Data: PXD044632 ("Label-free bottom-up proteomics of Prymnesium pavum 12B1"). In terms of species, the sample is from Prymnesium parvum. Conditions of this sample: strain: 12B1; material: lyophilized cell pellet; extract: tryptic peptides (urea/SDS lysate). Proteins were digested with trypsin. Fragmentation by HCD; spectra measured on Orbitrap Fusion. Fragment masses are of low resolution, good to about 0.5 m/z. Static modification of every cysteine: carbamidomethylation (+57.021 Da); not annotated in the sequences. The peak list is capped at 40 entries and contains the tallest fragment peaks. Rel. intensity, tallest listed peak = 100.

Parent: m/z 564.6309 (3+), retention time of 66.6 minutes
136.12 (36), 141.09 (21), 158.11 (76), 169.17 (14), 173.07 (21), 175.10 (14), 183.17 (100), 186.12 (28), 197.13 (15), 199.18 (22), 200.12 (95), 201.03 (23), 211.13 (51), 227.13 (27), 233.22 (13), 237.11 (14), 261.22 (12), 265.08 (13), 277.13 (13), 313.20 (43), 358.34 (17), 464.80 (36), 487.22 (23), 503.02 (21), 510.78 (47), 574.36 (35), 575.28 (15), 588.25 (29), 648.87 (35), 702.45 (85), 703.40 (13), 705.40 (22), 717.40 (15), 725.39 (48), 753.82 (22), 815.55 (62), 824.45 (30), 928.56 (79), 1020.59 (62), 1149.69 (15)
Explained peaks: [(588.25, "y5"), (725.39, "y6"), (824.45, "y7"), (1020.59, "y9"), (510.78, "y9++"), (1149.69, "y10"), (648.87, "y11++"), (705.40, "y12++"), (753.82, "y13++"), (503.02, "y13+++"), (186.12, "b2"), (169.17, "b2-NH3"), (265.08, "b3-H2O"), (158.11, "a2")]
Candidate: NAPLFEPVVHSTQRP, probability 99%
Monoisotopic mass: 1690.8791 Da; Precursor error: -4.9 ppm; Cleavages seen: 8 of 14; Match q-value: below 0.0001; Source protein: EGF-like domain-containing protein (AB1Y20_015104, A0AB34JZT0); Observed mass: 1690.871 Da; Order not shown by the fragments: N1-A2, P7-V8, S11-P15